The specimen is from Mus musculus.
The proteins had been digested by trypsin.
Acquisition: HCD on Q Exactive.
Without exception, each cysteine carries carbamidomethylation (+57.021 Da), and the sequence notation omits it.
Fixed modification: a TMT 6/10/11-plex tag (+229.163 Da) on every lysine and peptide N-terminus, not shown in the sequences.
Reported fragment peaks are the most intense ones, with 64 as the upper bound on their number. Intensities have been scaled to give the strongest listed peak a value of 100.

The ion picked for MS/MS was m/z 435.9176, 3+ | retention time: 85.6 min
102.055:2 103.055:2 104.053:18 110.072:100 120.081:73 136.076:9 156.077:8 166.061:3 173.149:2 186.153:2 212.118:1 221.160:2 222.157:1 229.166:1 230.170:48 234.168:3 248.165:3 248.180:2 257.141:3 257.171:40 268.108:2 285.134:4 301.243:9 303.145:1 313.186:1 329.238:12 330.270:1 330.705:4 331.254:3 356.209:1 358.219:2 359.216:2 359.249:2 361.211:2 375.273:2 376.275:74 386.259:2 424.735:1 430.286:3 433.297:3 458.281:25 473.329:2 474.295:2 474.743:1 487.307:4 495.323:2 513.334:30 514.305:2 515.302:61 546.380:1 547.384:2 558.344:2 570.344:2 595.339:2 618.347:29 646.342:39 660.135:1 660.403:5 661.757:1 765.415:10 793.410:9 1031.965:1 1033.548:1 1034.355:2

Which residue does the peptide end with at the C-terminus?
Lysine (K).

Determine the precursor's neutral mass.
In daltons, 1304.731, from (m/z − 1.00728) × 3.

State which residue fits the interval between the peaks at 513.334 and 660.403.
A gap of 147.069 fits phenylalanine (F), residue mass 147.068.

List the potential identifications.
1. VEGMFHK, 0.99

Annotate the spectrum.
Imm-E: 102.055
Imm-M: 104.053
Imm-H: 110.072
Imm-F: 120.081
tag ion: 230.170
internal-FH-28: 257.141
y2^2: 257.171
internal-FH: 285.134
a1: 301.243
b1: 329.238
y3^2: 330.705
y1-17: 359.249
y1: 376.275
y5^2: 424.735
a2: 430.286
b2: 458.281
a3: 487.307
y2-18: 495.323
y2: 513.334
b3: 515.302
a4: 618.347
b4: 646.342
y3: 660.403
a5: 765.415
b5: 793.410

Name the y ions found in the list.
y1, y2, y3 and y5.

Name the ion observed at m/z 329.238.
That peak, m/z 329.238, is b1: the first residue (V), charge 1+.

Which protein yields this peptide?
Semaphorin-3E (Sema3e, P70275), residues 678 to 684.

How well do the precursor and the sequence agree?
Calculated m/z 435.9178 implies an error of -0.5 ppm.